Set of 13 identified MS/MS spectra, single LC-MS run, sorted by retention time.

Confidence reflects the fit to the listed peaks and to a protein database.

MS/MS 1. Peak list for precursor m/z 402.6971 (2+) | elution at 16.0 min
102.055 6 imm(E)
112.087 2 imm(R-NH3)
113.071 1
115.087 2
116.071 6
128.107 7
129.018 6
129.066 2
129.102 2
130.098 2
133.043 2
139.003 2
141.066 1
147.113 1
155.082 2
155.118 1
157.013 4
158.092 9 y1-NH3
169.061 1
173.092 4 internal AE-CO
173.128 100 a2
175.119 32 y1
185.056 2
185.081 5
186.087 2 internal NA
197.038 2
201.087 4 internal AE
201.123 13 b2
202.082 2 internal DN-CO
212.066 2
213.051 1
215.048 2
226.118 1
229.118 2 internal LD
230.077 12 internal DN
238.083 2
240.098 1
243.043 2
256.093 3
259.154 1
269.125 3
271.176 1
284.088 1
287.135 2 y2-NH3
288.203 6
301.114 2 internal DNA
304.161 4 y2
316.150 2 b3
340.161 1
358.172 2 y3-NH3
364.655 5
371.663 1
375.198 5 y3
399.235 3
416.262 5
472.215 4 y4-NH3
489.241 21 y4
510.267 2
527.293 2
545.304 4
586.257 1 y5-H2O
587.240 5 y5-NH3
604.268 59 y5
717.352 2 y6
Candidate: SLDNAER
Reliability: secure, 99%
Mass error: +2.9 ppm | Protein's organism: Brugia malayi | Stretches of unproven order: none

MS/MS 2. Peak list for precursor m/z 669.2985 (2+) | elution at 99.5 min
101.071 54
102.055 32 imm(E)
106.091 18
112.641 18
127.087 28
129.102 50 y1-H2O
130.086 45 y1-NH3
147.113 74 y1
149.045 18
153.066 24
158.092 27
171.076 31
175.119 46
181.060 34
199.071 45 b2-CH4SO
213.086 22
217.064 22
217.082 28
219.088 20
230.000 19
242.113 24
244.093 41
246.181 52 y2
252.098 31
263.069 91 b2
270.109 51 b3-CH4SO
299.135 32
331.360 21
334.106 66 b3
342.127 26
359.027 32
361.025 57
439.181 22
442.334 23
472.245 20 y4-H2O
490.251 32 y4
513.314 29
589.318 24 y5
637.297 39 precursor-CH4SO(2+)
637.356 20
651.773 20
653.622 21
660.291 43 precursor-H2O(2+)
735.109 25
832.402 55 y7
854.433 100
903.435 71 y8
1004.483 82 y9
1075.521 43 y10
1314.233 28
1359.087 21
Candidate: M[Oxidation]DATANEVEDVK
Reliability: secure, 99%
Mass error: +0.6 ppm | Protein's organism: Brugia malayi | Stretches of unproven order: M1-D2, N6-E7, E9-D10

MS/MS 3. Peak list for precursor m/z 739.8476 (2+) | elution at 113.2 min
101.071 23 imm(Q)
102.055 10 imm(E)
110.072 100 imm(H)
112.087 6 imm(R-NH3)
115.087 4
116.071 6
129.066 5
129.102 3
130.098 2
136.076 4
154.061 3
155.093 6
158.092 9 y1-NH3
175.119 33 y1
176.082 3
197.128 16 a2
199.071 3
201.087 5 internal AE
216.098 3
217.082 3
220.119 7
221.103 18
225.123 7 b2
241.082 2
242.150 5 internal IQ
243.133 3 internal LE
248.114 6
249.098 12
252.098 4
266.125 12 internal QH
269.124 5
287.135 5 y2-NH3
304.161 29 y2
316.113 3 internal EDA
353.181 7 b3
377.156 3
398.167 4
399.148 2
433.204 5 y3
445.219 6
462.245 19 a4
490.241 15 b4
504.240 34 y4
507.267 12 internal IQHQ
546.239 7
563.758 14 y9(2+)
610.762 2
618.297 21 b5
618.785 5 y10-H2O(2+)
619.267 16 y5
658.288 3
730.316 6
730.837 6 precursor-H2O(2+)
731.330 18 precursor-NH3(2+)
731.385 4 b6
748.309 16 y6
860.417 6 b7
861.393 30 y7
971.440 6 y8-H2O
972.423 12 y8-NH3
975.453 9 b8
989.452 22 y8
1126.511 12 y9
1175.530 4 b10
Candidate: [Gln->pyro-Glu]-QIQHQLEDAEER
Reliability: secure, 99%
Mass error: +0.6 ppm | Stretches of unproven order: Q1-I2

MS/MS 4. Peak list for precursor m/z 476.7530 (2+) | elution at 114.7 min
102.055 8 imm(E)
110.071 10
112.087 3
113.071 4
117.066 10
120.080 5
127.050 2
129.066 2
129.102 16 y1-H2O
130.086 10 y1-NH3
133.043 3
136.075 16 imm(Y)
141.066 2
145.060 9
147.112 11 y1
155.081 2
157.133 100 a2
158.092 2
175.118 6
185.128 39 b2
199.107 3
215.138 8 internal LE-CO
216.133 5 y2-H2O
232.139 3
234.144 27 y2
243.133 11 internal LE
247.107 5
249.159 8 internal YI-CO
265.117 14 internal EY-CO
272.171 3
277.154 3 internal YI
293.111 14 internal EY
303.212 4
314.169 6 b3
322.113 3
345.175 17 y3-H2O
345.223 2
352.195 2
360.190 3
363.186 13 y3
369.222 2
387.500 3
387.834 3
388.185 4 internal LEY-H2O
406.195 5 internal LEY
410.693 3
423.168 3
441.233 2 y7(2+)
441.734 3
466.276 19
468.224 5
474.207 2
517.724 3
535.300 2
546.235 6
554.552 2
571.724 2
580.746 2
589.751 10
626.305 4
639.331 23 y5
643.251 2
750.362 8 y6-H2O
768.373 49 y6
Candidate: ALEYIESK
Reliability: secure, 99%
Mass error: +0.1 ppm | Protein's organism: Brugia malayi | Stretches of unproven order: Y4-I5

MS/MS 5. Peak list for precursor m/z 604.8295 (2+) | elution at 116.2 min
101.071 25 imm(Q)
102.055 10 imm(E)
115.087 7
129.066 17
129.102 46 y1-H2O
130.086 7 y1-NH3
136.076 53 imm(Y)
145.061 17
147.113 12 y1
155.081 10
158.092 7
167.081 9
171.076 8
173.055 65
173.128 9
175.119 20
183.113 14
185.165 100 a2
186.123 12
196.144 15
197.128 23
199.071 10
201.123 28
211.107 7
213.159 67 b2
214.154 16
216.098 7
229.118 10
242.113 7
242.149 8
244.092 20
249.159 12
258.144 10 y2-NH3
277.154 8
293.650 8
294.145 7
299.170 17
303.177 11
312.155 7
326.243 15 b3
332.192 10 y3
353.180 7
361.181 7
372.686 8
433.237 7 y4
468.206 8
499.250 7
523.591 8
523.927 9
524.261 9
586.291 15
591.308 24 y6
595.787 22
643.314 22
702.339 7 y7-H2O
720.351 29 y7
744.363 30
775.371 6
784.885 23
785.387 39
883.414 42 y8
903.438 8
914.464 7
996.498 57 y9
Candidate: VILYEGTTGQK
Reliability: secure, 99%
Mass error: -0.3 ppm | Protein's organism: Brugia malayi | Stretches of unproven order: V1-I2, G6-T7, G9-Q10

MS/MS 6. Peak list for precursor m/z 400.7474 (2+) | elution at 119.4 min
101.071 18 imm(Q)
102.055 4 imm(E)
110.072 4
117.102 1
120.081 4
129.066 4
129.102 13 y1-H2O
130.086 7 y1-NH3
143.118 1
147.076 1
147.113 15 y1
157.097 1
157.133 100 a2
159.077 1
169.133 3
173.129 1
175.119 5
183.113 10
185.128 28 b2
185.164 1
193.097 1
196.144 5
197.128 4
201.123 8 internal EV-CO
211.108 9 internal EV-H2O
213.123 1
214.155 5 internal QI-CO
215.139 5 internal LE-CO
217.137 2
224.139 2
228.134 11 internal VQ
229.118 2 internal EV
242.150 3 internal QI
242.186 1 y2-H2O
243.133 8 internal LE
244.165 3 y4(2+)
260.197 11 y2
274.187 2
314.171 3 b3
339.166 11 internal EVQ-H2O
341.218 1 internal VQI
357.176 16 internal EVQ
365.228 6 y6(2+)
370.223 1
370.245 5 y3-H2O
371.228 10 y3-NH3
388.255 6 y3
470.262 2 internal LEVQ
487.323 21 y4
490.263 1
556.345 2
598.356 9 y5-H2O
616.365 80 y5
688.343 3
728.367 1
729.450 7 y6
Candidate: ALEVQIK
Reliability: secure, 99%
Mass error: -0.1 ppm | Protein's organism: Brugia malayi | Stretches of unproven order: none

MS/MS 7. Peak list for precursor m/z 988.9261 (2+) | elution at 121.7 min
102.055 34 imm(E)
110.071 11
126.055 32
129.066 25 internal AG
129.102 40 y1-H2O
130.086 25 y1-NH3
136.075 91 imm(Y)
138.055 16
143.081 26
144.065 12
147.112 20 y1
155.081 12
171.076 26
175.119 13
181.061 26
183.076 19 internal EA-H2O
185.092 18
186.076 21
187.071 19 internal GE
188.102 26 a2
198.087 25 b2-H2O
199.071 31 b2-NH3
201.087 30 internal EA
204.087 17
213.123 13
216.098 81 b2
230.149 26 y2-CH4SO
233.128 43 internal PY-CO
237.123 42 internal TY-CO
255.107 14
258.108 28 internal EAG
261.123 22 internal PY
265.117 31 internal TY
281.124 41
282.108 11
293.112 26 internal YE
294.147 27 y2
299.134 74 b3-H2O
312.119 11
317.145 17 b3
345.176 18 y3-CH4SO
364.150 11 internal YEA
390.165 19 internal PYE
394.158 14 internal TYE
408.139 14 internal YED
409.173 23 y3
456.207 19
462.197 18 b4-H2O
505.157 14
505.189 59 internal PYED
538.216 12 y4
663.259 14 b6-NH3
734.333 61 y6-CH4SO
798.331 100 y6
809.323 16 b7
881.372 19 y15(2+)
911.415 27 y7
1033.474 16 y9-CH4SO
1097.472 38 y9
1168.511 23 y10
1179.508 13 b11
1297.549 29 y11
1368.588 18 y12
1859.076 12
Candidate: NTTYEAEAGELPYEDM[Oxidation]K
Reliability: secure, 99%
Mass error: +1.0 ppm | Protein's organism: Brugia malayi | Stretches of unproven order: N1-T2, Y4-E5, G9-E10, P12-Y13

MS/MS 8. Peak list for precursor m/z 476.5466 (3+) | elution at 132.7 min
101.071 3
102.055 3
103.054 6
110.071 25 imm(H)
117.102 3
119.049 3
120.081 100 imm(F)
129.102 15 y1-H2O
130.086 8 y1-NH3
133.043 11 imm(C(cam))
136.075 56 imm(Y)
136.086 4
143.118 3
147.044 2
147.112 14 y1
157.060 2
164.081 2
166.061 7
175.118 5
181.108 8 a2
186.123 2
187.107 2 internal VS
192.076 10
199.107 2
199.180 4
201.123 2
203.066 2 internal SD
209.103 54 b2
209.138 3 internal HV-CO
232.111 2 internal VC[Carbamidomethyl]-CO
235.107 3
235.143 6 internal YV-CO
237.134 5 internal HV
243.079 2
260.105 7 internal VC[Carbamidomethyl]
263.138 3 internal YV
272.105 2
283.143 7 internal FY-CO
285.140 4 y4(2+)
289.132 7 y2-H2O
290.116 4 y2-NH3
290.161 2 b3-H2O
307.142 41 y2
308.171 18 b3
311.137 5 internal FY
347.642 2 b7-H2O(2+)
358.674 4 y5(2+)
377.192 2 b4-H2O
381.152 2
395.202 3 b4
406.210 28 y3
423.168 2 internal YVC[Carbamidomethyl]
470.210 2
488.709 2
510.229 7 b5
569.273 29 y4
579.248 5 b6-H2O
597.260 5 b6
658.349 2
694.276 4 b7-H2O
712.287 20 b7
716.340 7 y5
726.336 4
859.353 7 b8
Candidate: AHVSDSDFYVC[Carbamidomethyl]K
Reliability: secure, 99%
Mass error: -0.5 ppm | Stretches of unproven order: A1-H2

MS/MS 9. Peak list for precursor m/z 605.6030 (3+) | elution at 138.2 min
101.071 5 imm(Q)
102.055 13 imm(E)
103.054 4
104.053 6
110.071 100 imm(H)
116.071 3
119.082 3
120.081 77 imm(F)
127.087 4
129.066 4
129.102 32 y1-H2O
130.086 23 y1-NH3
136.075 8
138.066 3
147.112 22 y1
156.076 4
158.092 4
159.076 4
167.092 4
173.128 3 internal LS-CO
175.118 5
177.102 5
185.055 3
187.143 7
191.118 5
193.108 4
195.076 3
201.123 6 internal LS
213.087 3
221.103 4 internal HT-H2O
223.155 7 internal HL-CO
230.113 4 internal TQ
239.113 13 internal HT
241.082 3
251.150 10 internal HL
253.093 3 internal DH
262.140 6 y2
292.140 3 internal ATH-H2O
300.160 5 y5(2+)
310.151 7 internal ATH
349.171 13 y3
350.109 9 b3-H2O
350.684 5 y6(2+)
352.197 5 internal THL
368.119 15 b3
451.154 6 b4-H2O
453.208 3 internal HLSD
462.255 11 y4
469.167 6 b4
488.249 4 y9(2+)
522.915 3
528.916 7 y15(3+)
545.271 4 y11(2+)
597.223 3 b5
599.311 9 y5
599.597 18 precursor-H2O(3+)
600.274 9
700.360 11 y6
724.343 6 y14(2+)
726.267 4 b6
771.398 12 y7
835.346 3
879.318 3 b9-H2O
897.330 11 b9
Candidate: DDHTQEGGGFATHLSDK
Reliability: secure, 99%
Mass error: +0.2 ppm | Protein's organism: Brugia malayi | Stretches of unproven order: none

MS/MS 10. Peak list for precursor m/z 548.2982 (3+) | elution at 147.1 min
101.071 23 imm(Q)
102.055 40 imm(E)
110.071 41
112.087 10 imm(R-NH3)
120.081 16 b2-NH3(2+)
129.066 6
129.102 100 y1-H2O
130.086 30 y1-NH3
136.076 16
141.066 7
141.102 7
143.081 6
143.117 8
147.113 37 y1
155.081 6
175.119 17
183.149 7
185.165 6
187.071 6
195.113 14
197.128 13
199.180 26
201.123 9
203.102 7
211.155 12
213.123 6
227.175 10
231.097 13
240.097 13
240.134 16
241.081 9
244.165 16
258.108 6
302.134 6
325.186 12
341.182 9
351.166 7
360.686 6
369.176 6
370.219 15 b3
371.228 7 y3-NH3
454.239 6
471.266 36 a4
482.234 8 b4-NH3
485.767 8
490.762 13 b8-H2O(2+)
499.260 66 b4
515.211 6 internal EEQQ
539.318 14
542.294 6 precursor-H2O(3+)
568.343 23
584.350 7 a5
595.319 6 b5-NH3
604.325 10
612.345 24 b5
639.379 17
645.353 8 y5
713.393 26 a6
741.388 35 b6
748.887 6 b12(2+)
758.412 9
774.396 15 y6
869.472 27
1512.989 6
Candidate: RVNELEKEEQQLK
Reliability: secure, 99%
Mass error: +2.5 ppm | Protein's organism: Brugia malayi | Stretches of unproven order: R1-N3, E9-L12

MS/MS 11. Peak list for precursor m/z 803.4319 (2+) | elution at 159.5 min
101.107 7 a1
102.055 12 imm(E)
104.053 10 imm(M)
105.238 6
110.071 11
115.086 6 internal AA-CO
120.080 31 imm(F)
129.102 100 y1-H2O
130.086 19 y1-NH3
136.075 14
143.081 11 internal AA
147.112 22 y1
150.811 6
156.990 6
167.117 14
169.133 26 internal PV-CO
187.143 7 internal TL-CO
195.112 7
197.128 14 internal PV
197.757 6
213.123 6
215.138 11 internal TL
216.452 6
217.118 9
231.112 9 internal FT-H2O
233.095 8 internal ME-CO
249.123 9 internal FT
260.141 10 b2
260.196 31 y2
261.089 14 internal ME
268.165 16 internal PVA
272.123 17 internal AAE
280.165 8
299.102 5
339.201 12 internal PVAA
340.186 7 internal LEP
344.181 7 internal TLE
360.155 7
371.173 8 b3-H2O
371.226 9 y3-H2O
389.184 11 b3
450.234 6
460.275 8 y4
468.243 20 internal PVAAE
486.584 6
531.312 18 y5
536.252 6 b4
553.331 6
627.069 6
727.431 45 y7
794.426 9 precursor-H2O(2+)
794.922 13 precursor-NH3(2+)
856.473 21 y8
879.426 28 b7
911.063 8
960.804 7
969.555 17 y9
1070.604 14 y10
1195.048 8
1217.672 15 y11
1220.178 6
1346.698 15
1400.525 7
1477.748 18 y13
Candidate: KMEFTLEPVAAELK
Reliability: secure, 99%
Mass error: +0.5 ppm | Protein's organism: Brugia malayi | Stretches of unproven order: P8-V9, A11-E12

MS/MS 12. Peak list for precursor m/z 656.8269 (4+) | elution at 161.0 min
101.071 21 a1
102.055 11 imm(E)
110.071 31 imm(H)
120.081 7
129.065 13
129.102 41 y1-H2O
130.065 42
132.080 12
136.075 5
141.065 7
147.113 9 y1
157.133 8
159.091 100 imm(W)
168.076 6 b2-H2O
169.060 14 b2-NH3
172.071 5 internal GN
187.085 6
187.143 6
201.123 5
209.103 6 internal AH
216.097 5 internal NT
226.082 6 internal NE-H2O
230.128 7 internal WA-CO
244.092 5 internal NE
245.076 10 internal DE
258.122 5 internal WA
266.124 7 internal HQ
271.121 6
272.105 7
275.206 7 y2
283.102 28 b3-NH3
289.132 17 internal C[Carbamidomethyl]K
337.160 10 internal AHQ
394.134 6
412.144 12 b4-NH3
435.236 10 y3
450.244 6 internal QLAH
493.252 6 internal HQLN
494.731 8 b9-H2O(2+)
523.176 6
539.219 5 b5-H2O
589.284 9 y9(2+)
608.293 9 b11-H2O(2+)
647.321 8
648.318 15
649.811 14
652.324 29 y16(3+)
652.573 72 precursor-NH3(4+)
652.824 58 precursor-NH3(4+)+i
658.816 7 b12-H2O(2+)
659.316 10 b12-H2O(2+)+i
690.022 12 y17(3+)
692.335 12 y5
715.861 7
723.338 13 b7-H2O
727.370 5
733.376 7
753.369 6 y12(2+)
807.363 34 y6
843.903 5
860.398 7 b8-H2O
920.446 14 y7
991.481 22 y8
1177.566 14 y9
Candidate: QGNEQLAHQLNTLWAIDEQC[Carbamidomethyl]KK
Reliability: secure, 99%
Mass error: -1.1 ppm | Stretches of unproven order: Q1-Q5, A7-L10, N11-L13, E18-Q19

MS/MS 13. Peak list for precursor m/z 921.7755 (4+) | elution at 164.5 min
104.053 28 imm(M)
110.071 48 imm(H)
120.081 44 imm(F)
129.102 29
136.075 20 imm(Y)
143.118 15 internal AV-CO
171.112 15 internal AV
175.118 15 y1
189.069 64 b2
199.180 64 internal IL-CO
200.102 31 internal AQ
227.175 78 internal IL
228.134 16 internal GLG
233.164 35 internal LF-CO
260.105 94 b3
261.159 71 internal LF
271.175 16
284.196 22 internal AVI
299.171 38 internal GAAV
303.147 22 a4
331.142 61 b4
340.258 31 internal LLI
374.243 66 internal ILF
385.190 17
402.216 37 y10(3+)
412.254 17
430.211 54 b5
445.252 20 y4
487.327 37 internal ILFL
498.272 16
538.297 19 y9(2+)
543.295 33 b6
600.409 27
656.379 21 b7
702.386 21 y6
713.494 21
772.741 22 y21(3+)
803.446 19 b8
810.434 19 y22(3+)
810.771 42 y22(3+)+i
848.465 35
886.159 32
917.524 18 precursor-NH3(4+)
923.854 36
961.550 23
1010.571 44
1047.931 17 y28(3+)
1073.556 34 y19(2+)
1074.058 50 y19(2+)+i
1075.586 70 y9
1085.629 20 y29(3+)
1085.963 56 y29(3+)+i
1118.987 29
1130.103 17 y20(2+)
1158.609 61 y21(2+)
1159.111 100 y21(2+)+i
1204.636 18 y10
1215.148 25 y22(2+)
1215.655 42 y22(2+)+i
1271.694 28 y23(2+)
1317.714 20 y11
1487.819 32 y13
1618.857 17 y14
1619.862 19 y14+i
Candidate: MGAAVILFLLILIGLGVAYHMGILEPYIKEAQAR
Reliability: secure, 99%
Mass error: +0.5 ppm | Protein's organism: Brugia malayi | Stretches of unproven order: M1-G2, G16-H20, G22-I23, P26-I28, K29-E30, A31-A33

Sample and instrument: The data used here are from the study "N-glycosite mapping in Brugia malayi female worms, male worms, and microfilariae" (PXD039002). Source organism: Brugia malayi. Cleaved with trypsin. What were the spectra measured on? Q Exactive.